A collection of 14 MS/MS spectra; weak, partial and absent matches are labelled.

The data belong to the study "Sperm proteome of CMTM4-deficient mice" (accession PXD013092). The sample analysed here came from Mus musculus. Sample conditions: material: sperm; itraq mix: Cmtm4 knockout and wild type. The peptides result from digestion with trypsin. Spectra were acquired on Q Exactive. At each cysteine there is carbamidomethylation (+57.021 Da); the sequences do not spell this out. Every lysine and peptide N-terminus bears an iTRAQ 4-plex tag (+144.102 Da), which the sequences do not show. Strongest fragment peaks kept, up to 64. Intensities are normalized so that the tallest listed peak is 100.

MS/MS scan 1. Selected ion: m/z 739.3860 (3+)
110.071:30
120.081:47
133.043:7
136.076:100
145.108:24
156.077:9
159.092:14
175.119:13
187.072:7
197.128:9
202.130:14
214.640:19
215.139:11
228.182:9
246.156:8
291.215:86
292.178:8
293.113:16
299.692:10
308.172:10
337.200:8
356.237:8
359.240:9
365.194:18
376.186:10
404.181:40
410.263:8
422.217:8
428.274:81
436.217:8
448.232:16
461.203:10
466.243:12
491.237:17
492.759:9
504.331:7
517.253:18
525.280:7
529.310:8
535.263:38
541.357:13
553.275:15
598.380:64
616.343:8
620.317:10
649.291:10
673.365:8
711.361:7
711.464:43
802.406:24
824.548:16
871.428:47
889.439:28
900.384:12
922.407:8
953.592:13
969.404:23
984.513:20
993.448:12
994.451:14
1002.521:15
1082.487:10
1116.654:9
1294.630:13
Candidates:
1. TLS(ph)TSGESLYEILGLHK [uncertain]
2. TLST(ph)SGESLYEILGLHK [outside chance]
3. TLSTS(ph)GESLYEILGLHK [outside chance]
Peak assignments (first sequence): y1 291.215; y2 428.274; y2²⁺ 214.640; y3 541.357; y4 598.380; y4²⁺ 299.692; y5 711.464; y5²⁺ 356.237; y6 824.548; y7 953.592; y8 1116.654; b1 246.156; b2 359.240; b7 900.384; y2-H2O 410.263; b4-H3PO4 529.310; b5-H3PO4 616.343; b6-H3PO4 673.365; b7-H3PO4 802.406; b8-H3PO4 889.439; b8-H2O 969.404; b9-H3PO4 1002.521; b9-H2O 1082.487; b11-H3PO4 1294.630; int. GE 187.072; int. YE 293.113; int. GLH 308.172; Imm-H 110.071; Imm-Y 136.076; whole tag 145.108; y2²⁺ 13C 215.139

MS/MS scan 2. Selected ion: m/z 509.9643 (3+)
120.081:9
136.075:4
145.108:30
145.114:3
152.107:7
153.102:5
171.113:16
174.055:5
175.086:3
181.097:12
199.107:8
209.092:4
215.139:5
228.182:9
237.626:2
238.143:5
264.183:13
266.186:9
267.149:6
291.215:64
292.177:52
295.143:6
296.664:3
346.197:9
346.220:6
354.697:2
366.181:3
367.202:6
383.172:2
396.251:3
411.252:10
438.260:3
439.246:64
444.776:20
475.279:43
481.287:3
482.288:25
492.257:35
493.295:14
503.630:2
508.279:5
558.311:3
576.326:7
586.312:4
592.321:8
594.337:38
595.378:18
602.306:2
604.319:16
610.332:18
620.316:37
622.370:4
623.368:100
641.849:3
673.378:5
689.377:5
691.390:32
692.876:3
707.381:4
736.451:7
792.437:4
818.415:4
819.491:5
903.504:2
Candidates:
1. FFALLTPTW(ox)K [favoured]
Peak assignments: y1 291.215; y3 594.337; y4 691.390; y4²⁺ 346.197; y5 792.437; b1 292.177; b2 439.246; b4 623.368; b5 736.451; y2-H2O 475.279; y3-H2O 576.326; y4-H2O 673.378; b6-H2O 819.491; a1 264.183; a2 411.252; a3 482.288; int. TP-CO 171.113; int. TP-H2O 181.097; int. TP 199.107; int. LT 215.139; Imm-F 120.081; whole tag 145.108

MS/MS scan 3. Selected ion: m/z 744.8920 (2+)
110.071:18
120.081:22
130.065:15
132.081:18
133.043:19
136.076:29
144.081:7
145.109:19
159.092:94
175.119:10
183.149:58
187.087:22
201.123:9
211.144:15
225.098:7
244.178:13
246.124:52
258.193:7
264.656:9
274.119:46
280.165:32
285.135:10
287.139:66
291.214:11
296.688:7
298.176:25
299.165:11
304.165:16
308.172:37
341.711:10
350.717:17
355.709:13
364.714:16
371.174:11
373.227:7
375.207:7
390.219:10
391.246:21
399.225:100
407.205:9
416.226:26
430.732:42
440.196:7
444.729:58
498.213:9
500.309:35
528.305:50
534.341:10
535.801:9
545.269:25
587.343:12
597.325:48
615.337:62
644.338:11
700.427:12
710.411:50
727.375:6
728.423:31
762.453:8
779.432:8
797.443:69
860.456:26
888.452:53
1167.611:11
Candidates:
1. VFHSLCPISWV [secure]
Peak assignments: y2 304.165; b1 244.178; b2 391.246; b3 528.305; b4 615.337; b5 728.423; b5²⁺ 364.714; b6 888.452; b6²⁺ 444.729; b4-H2O 597.325; b5-H2O 710.411; b5-H2O²⁺ 355.709; b9-H2O 1167.611; a3 500.309; a4 587.343; a5 700.427; a6 860.456; int. PIS-H2O 280.165; int. PIS 298.176; int. LCP 371.174; int. HSLC 498.213; Imm-H 110.071; Imm-F 120.081; Imm-C(cam) 133.043; Imm-W 159.092; whole tag 145.109

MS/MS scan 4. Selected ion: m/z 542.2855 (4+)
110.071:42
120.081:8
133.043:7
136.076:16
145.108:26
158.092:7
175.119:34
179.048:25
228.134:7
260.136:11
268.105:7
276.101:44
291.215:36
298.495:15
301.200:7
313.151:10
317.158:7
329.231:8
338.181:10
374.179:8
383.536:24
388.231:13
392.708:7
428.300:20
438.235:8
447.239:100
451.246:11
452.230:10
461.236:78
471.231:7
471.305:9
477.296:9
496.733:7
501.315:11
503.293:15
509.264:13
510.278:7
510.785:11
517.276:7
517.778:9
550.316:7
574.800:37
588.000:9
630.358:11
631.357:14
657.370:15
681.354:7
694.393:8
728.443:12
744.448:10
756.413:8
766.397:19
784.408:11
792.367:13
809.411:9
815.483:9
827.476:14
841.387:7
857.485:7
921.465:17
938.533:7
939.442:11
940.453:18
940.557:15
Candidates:
1. IRED(-h2o)GSHINIIKDEPC [uncertain]
2. IREDGS(-h2o)HINIIKDEPC [outside chance]
3. IRE(-h2o)DGSHINIIKDEPC [outside chance]
Peak assignments (first sequence): y1 179.048; y2 276.101; y5 792.367; b6 784.408; b6²⁺ 392.708; b7 921.465; b7²⁺ 461.236; b8²⁺ 517.778; b9²⁺ 574.800; b9³⁺ 383.536; b13³⁺ 588.000; b6-H2O 766.397; b7-H2O²⁺ 452.230; b8-NH3²⁺ 509.264; a6 756.413; int. SHI 338.181; int. IKD 501.315; int. KDE 517.276; int. IKDE 630.358; Imm-H 110.071; Imm-C(cam) 133.043; whole tag 145.108

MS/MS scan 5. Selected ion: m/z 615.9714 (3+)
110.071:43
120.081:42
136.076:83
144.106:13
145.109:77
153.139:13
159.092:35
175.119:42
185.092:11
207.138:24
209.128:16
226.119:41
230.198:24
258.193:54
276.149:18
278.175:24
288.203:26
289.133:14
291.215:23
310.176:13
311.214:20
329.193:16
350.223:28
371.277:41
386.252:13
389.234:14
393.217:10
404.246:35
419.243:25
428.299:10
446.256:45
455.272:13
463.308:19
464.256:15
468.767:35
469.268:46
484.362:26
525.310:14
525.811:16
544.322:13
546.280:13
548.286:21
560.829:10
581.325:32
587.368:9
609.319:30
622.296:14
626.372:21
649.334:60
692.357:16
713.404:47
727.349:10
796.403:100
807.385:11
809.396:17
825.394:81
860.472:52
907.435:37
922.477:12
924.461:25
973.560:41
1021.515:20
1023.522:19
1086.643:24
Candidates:
1. MLGYTDPQFTELMR [secure]
Peak assignments: y1 175.119; y3 419.243; y4 548.286; y5 649.334; y6 796.403; y7 924.461; y8 1021.515; b1 276.149; b2 389.234; b3 446.256; b4 609.319; b6 825.394; y2-NH3 289.133; y7-NH3 907.435; b5-H2O 692.357; b6-H2O 807.385; a4 581.325; Imm-F 120.081; Imm-Y 136.076; whole tag 145.109

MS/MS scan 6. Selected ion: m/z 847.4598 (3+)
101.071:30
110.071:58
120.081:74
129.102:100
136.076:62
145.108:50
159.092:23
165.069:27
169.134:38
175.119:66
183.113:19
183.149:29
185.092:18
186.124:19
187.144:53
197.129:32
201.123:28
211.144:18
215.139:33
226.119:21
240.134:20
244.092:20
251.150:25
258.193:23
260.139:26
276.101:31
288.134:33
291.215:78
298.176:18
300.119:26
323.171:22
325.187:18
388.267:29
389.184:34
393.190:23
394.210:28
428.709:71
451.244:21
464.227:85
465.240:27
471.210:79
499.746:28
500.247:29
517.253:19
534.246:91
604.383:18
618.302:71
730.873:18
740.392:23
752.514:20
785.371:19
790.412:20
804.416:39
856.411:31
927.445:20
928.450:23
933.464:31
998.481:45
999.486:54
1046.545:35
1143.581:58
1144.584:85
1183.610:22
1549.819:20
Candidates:
1. NSGMPPGAAAIAVLPVTLDTPMNR via the M+3 peak [probable]
Peak assignments: y1 175.119; y4 517.253; y5 618.302; y10 1143.581; b4 534.246; b7 785.371; b8 856.411; b9 927.445; b10 998.481; whole tag 145.108; b9 13C 928.450; b10 13C 999.486; y10 13C 1144.584

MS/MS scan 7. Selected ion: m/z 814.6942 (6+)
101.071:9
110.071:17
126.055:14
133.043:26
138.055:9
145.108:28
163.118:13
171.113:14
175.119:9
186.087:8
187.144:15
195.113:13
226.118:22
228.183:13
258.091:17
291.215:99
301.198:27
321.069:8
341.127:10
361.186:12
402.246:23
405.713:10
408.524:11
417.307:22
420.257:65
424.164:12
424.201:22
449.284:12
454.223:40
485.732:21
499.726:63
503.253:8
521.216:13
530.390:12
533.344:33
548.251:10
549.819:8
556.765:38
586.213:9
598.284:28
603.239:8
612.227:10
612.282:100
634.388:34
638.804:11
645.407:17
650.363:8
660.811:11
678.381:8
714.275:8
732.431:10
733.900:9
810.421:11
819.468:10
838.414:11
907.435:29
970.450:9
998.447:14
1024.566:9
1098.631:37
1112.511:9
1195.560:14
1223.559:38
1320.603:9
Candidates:
1. KCTCCPQPPPCCAQPTCCSSENKTESDSDTSGQTLEK via the M+1 peak [favoured]
2. KCTCCPQPPPCCAQPTCCSSEN(deam)KTESDSDTSGQTLEK [outside chance]
Peak assignments (first sequence): y1 291.215; y2 420.257; y3 533.344; y4 634.388; y6 819.468; b1 417.307; b3 678.381; b4 838.414; b5 998.447; b5²⁺ 499.726; b6²⁺ 548.251; b7 1223.559; b7²⁺ 612.282; b8 1320.603; b8²⁺ 660.811; y2-H2O 402.246; a4 810.421; a5 970.450; a7 1195.560; int. GQ 186.087; int. PP 195.113; int. PQ 226.118; int. CP 258.091; int. CC 321.069; int. PPCCA 586.213; int. PPPCC 612.227; Imm-Q 101.071; Imm-C(cam) 133.043; whole tag 145.108

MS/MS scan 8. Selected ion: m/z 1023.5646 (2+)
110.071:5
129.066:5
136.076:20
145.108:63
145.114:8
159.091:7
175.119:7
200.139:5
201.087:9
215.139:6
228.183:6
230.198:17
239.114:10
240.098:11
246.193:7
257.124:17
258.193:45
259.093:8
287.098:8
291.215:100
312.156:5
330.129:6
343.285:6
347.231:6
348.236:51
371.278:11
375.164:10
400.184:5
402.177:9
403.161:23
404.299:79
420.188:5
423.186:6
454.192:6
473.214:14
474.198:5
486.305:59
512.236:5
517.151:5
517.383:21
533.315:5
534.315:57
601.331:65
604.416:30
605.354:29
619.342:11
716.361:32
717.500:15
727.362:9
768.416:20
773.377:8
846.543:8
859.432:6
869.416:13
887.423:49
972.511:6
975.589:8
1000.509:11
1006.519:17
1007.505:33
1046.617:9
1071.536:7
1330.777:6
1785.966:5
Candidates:
1. LLDDN(deam)GNIAEELSILK [secure]
Peak assignments: y1 291.215; y2 404.299; y3 517.383; y4 604.416; y5 717.500; y6 846.543; y7 975.589; y8 1046.617; y11 1330.777; b1 258.193; b2 371.278; b3 486.305; b4 601.331; b5 716.361; b6 773.377; b7 887.423; b8 1000.509; b9 1071.536; b7-H2O 869.416; a1 230.198; a2 343.285; a7 859.432; a8 972.511; int. AE 201.087; int. EE 259.093; int. N(deam)GN 287.098; int. AEE 330.129; int. N(deam)GNI 400.184; whole tag 145.108

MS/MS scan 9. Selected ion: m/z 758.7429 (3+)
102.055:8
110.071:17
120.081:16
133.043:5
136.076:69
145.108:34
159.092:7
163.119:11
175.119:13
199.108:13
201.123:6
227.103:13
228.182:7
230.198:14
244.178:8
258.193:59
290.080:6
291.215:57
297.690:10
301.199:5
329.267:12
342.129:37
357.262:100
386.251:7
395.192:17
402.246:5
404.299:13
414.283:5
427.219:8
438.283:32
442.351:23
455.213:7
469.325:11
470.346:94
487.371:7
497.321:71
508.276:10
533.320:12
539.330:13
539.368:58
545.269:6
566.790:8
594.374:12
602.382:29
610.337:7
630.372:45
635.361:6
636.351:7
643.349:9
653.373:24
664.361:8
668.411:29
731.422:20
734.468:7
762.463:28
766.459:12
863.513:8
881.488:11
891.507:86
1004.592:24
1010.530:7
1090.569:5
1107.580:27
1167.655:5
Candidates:
1. DKGEDGLEVLSFEFQK via the M+1 peak [uncertain]
Peak assignments: y1 291.215; b8²⁺ 566.790; y2-NH3 402.246; b10-NH3²⁺ 664.361; Imm-E 102.055; Imm-F 120.081; whole tag 145.108

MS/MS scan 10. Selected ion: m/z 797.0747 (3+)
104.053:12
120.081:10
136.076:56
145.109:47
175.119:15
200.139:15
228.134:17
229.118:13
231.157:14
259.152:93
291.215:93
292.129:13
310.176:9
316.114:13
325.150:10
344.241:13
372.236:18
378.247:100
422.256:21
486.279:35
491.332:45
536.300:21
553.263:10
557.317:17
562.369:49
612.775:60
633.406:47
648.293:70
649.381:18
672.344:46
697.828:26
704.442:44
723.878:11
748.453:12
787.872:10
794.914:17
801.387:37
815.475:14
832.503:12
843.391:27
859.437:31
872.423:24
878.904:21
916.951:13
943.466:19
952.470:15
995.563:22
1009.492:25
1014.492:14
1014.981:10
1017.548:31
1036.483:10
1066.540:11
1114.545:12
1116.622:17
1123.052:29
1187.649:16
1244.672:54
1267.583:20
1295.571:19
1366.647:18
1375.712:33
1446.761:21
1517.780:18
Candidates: no confident match

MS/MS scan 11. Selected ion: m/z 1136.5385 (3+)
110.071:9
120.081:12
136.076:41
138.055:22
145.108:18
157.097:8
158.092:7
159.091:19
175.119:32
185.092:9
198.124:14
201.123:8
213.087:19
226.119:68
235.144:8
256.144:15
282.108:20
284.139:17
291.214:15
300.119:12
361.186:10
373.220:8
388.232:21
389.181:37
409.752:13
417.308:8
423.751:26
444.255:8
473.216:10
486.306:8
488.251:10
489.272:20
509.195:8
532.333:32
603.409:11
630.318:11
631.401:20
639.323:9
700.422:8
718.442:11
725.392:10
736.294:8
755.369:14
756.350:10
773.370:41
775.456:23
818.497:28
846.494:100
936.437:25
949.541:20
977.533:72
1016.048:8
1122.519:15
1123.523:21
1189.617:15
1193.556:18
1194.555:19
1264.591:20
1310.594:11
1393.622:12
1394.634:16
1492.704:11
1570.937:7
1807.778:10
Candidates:
1. KDVSGAMPDSYSPQYVEAAWYPWWER via the M+1 peak [probable]
2. KDVSGAMPDSYSPQ(deam)YVEAAWYPWWER [outside chance]
Peak assignments (first sequence): y1 175.119; y5 773.370; y6 936.437; y7 1122.519; y8 1193.556; y9 1264.591; y10 1393.622; y11 1492.704; b1 417.308; b2 532.333; b3 631.401; b4 718.442; b5 775.456; b5²⁺ 388.232; b6 846.494; b6²⁺ 423.751; b7 977.533; b7²⁺ 489.272; b9 1189.617; y1-NH3 158.092; y3-NH3 473.216; y5-H2O 755.369; y5-NH3 756.350; b4-H2O 700.422; b10-NH3²⁺ 630.318; a3 603.409; a6 818.497; a7 949.541; int. SP-CO 157.097; int. SP 185.092; int. PQ-CO 198.124; int. PD 213.087; int. PQ 226.119; int. PW-CO 256.144; int. PDS-H2O 282.108; int. PW 284.139; int. PDS 300.119; int. PQY 389.181; int. PQYV 488.251; Imm-Y 136.076; Imm-W 159.091; whole tag 145.108; y7 13C 1123.523; y8 13C 1194.555; y10 13C 1394.634

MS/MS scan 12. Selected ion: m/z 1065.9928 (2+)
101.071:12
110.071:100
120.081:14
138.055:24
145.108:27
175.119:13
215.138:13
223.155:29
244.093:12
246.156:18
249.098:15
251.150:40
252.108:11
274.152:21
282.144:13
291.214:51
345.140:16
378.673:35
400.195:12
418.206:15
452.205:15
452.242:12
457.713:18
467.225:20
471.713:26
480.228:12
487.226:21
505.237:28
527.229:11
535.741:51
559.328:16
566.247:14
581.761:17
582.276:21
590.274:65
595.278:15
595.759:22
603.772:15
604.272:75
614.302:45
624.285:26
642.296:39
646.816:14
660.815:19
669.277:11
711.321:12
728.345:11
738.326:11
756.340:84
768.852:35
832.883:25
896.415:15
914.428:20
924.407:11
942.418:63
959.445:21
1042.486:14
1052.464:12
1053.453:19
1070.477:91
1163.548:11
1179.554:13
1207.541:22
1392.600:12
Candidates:
1. EGSSHNWQHITDQIGMF [secure]
Peak assignments: b1 274.152; b3 418.206; b4 505.237; b5 642.296; b6 756.340; b7 942.418; b8 1070.477; b8²⁺ 535.741; b9 1207.541; b9²⁺ 604.272; b10²⁺ 660.815; b12²⁺ 768.852; b13²⁺ 832.883; b3-H2O 400.195; b4-H2O 487.226; b5-H2O 624.285; b6-H2O 738.326; b7-H2O 924.407; b8-H2O 1052.464; b8-NH3 1053.453; b8-NH3²⁺ 527.229; b9-NH3²⁺ 595.759; a1 246.156; a5 614.302; a6 728.345; a7 914.428; a8 1042.486; int. IT 215.138; int. HI-CO 223.155; int. DQ 244.093; int. HI 251.150; int. HN 252.108; int. TDQ 345.140; int. WQH 452.205; int. HITD 467.225; int. HNWQ 566.247; Imm-Q 101.071; Imm-H 110.071; Imm-F 120.081; whole tag 145.108

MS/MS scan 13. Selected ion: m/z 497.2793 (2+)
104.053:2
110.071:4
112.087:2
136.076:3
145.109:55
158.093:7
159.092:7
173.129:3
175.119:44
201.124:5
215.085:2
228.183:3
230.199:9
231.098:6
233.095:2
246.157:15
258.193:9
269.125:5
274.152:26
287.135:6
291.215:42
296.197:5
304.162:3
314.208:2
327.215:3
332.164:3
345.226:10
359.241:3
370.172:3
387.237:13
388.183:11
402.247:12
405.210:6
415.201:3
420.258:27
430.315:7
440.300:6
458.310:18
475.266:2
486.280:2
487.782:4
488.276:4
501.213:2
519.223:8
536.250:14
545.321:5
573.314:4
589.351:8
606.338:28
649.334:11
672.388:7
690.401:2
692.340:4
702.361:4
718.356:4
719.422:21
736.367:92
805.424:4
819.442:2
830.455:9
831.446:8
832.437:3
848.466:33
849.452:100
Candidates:
1. ISIMTER [secure]
Peak assignments: y1 175.119; y2 304.162; y3 405.210; y4 536.250; y5 649.334; y6 736.367; b1 258.193; b2 345.226; b3 458.310; b4 589.351; b5 690.401; b6 819.442; y1-NH3 158.093; y2-NH3 287.135; y3-NH3 388.183; y4-NH3 519.223; y6-H2O 718.356; b2-H2O 327.215; b3-H2O 440.300; b5-H2O 672.388; a1 230.199; a3 430.315; precursor-H2O²⁺ 488.276; int. SIM 332.164; Imm-M 104.053; Imm-R-NH3 112.087; whole tag 145.109

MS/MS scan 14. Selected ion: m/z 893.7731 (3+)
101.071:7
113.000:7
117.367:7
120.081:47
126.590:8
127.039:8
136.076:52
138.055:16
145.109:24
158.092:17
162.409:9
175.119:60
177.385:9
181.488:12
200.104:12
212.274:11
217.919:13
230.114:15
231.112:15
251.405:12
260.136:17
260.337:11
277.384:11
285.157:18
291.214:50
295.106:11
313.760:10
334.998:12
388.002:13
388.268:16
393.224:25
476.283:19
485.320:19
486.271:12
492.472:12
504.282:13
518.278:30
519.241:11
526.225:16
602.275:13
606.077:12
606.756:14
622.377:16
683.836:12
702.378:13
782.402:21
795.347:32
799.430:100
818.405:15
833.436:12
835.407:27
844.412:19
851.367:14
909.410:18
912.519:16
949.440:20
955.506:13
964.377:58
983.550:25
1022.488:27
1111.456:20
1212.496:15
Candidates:
1. VN(deam)CSDNEFTQALTAAIPPESLTR [favoured]
2. VNCSDN(deam)EFTQALTAAIPPESLTR [outside chance]
Peak assignments (first sequence): y1 175.119; y4 476.283; y6 702.378; y7 799.430; y8 912.519; y9 983.550; b3 519.241; b7 964.377; b8 1111.456; b9 1212.496; y1-NH3 158.092; y7-NH3 782.402; Imm-Q 101.071; Imm-F 120.081; whole tag 145.109